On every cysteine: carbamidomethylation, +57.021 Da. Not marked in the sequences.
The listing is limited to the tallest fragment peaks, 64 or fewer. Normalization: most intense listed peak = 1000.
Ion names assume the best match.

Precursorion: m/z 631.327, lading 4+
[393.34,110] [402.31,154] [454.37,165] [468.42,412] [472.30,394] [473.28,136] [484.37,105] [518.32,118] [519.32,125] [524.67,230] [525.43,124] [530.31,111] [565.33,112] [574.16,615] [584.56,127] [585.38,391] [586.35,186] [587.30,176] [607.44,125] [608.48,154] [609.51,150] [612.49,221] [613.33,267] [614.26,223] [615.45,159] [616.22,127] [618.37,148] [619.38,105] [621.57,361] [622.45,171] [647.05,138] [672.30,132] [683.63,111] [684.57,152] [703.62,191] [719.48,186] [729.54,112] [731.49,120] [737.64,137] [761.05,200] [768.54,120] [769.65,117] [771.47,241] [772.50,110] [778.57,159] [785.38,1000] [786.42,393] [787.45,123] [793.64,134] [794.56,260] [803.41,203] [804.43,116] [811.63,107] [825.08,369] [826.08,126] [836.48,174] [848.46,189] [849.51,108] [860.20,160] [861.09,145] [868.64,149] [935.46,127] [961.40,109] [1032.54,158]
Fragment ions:
ion	m/z
b8++	468.42
y4	472.30
y4 isotope	473.28
b5-H2O	518.32
y5	585.38
y5 isotope	586.35
b11++	647.05
b12++	703.62
b13++	761.05
y13-H2O++ or y6-H2O	785.38
y13++	794.56
y6	803.41
y6 isotope	804.43
b14++	825.08
b7	836.48
b8	935.46
Best match: AIHTLWNVLDELDQAW[Dioxidation]LPVEK
Probability correct: 90%
Lower-ranked matches: nothing close
Molecular formula: C116H176N28O35
Calculated monoisotopic mass: 2521.2853 Da
Bonds covered: 9 of 20
Measured neutral mass: 2521.279 Da
Residues whose order the peaks leave open: A1-N7, L9-E11, P18-K21

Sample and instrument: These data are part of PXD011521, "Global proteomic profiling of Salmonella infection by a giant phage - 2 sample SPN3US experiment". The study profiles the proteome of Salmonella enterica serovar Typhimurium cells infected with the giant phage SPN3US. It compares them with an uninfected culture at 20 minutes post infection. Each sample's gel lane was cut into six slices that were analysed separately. Peptides were generated by digestion with trypsin. MS instrument: LTQ Orbitrap Velos. The fragment scans are low resolution (about ±0.5 m/z).